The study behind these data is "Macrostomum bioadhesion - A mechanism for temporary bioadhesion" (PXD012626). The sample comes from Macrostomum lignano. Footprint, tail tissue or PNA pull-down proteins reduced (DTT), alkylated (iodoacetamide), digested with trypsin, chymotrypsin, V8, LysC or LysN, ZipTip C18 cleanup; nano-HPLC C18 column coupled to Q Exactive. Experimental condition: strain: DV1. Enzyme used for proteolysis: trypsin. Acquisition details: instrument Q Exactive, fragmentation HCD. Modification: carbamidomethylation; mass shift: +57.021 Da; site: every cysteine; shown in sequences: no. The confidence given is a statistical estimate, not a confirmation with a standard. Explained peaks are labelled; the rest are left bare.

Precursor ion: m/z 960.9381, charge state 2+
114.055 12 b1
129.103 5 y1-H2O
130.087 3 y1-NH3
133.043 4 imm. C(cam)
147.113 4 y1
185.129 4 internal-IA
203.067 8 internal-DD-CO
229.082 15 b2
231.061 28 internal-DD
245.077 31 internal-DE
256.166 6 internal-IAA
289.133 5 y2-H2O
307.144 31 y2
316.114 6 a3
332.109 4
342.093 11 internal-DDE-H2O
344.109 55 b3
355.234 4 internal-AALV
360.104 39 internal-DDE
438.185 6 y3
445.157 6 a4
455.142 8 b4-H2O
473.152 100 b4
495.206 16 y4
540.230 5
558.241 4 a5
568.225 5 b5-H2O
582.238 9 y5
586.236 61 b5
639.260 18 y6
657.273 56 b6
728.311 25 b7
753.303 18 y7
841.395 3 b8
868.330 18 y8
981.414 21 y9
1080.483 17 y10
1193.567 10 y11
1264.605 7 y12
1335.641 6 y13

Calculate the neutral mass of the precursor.
Subtract 1.00728 from the m/z and multiply the result by 2: 1919.862 Da.

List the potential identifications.
[Acetyl]-ADDEIAALVIDNGSGMCK
Assignment confidence: high

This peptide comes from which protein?
Uncharacterized protein (BOX15_Mlig004498g1, A0A267H205), residues 2 to 19; it is shared, with other genes numbering 1.

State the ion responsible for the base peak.
m/z 473.152 is due to b4, that is, the first 4 residues (ADDE), charge 1+.